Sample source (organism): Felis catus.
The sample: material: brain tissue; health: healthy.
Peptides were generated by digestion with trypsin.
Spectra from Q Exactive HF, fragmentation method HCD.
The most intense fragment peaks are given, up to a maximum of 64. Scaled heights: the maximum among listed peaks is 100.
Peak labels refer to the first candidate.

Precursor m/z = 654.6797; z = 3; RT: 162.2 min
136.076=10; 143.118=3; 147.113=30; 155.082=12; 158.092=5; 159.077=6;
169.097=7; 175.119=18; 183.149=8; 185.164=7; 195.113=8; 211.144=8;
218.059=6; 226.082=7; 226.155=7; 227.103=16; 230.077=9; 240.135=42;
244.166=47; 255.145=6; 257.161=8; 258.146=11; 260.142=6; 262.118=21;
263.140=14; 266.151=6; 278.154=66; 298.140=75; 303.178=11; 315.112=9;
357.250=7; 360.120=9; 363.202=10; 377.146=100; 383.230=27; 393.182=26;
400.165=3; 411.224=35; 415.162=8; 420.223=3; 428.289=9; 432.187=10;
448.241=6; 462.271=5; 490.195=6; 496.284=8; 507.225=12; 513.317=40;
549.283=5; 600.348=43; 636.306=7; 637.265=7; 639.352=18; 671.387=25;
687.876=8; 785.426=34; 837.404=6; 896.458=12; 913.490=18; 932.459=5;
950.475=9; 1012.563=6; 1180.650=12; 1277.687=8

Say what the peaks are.
* 175.119 = y1+ +R
* 303.178 = y3+ +GA
* 513.317 = y5+ +PI
* 257.161 = y5++
* 600.348 = y6+ +S
* 671.387 = y7+ +A
* 785.426 = y8+ +N
* 913.490 = y9+ +Q
* 1012.563 = y10+ +V
* 1180.650 = y12+ +PA
* 1277.687 = y13+ +P
* 639.352 = y13++
* 687.876 = y14++ +P
* 159.077 = b2+ +GT
* 258.146 = b3+ +V
* 950.475 = b10+
* 158.092 = y1-NH3+
* 496.284 = y5-NH3+
* 896.458 = y9-NH3+
* 448.241 = y9-H2O++
* 240.135 = b3-H2O+
* 932.459 = b10-H2O+
* 266.151 = internal PPA
* 315.112 = internal C[Carbamidomethyl]GP
* 363.202 = internal PPPA
* 462.271 = internal PPPAV

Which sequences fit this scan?
GTVLC[Carbamidomethyl]GPPPAVQNASPIGAR [0.99]

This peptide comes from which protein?
Neurocan (NCAN, A0ABI8A9A3), residues 1264 to 1283.